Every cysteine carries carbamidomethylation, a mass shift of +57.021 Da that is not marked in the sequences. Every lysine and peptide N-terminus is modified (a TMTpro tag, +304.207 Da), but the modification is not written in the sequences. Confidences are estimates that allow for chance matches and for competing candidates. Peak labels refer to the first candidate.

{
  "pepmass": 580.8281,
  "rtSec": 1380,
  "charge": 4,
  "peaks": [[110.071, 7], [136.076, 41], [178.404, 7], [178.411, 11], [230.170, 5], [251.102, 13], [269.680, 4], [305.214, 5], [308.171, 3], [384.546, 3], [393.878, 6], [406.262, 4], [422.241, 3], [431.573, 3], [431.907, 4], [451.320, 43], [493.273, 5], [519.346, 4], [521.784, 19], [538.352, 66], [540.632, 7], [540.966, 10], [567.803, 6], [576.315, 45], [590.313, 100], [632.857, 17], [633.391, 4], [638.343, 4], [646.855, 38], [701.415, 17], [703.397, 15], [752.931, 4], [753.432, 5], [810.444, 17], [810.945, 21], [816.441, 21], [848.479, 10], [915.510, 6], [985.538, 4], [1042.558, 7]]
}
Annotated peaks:
- imm. H, 110.071
- imm. Y, 136.076
- int(YS), 251.102
- y2^2, 269.680
- intact tag, 305.214
- int(GHI), 308.171
- b8^3, 393.878
- b1, 406.262
- b9^3, 431.573
- b9^3+i, 431.907
- y1, 451.320
- b6^2, 493.273
- b2, 519.346
- b7^2, 521.784
- y2, 538.352
- b12^3, 540.632
- b12^3+i, 540.966
- b8^2, 590.313
- b3, 633.391
- b9-17^2, 638.343
- b9^2, 646.855
- y3, 701.415
- b10^2, 703.397
- b11^2, 752.931
- b11^2+i, 753.432
- b12^2, 810.444
- b12^2+i, 810.945
- y4, 816.441
- b5, 848.479
- y5, 915.510
- b6, 985.538
- b7, 1042.558
Plausible peptides:
1) TLNTNHGHILVDYSK: high
Mods: only the fixed ones
Elemental formula: C91[13C]14H168N24[15N]4O30
Theoretical neutral mass: 2319.2832 Da
Precursor error: +0.0 ppm
Explained intensity: 84%
Cleavages seen: 13 of 14
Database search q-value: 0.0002
Protein match: Glucose-6-phosphate isomerase (GPI, P06744)
Cleavage: one end was not made by the enzyme

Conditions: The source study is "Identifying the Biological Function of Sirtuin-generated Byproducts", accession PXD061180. Species of origin: Homo sapiens. HCT116 NP-40 lysates treated 30 min with 1 mM metabolite or water, heated 48-58 °C, soluble fraction pooled, SP3 trypsin/LysC digestion, TMTpro labelling, basic RP fractionation (12 fractions), nanoLC-MS/MS on Orbitrap Fusion Lumos, HCD MS2. Experimental condition: strain: HCT116; material: cell lysate; extract: soluble fraction after 48-58 °C heat gradient; multiplexed treatments: water control, O-acetyl-ADP-ribose, ADP-ribose, nicotinamide, NAD, AMP (1 mM each). The proteins had been digested by trypsin. Spectra were recorded on Orbitrap Fusion Lumos using HCD fragmentation.